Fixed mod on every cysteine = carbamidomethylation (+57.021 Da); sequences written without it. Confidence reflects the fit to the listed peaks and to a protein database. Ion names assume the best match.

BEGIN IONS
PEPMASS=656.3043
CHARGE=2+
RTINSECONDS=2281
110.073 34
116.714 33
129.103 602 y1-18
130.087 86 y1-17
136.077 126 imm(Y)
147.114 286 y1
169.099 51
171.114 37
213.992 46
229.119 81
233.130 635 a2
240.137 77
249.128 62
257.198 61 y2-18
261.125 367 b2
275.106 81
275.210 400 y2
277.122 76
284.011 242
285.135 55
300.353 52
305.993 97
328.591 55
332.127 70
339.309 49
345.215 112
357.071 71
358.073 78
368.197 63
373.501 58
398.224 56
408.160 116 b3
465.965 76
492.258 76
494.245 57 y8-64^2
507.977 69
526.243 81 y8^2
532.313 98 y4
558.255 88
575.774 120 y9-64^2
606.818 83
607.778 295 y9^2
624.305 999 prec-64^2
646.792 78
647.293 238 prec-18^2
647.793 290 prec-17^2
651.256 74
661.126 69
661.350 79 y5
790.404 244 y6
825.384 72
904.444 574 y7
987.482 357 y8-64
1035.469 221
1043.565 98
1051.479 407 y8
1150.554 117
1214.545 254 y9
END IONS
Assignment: PYM[+15.9949]NEEQEKK
Assignment confidence: 0.99
Formula: C55H86N14O21S
Calculated monoisotopic mass: 1310.5813 Da
Mass error: +9.7 ppm
From protein: Poly(A)-specific ribonuclease PNLDC1 (PNLDC1, Q8NA58)
Protein positions: 120-129
Precursor neutral mass: 1310.594 Da
Stretches of unproven order: Q7-E8

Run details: The sample under study is from Homo sapiens. Fragmentation was carried out by HCD.